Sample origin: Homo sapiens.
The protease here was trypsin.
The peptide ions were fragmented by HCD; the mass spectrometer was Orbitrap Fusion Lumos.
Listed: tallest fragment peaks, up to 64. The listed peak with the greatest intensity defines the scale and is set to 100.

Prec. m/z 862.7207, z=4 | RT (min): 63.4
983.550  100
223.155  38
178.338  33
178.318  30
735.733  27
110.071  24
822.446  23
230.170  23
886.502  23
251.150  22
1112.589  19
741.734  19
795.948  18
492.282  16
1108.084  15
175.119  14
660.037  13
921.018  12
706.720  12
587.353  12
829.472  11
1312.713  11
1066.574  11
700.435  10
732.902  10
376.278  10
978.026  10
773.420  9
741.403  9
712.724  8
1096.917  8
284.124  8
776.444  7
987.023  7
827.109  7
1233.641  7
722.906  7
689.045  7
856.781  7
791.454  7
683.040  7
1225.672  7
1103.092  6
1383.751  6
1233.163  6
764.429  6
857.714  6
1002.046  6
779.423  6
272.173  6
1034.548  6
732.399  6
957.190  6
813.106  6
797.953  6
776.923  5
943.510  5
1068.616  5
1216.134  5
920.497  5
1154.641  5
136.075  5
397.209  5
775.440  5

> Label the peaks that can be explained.
ion	m/z
y1 +R	175.119
y5	587.353
y6 +L	700.435
y7 +E	829.472
y8 +G	886.502
y9 +P	983.550
y9^2	492.282
y10 +E	1112.589
y11 +L	1225.672
y12 +S	1312.713
y13 +A	1383.751
y25^3	1066.574
b2 +HI	251.150
b12^2	921.018
b13^3 +H	660.037
b14^3 +S	689.045
b15^3 +A	712.724
b16^3 +S	741.734
b17^3 +L	779.423
b18^2 +E	1233.163
b18^3	822.446
b16-18^2	1103.092
a2	223.155
internal EPG	284.124
internal LEPG	397.209
immonium H	110.071
intact tag	230.170

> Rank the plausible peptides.
HITLDK(tmt)TWK(tmt)GSDHSASLEPGELAELVR, very high

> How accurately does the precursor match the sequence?
Referenced to the computed m/z of 862.7214, the error is -0.8 ppm.

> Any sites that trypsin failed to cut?
Yes, 2: after K6 and K9.

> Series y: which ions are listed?
y1, y5, y6, y7, y8, y9, y10, y11, y12, y13 and y25.

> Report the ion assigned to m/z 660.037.
Assignment for m/z 660.037: b13^3, i.e. the first 13 residues (HITLDKTWKGSDH), charge 3+.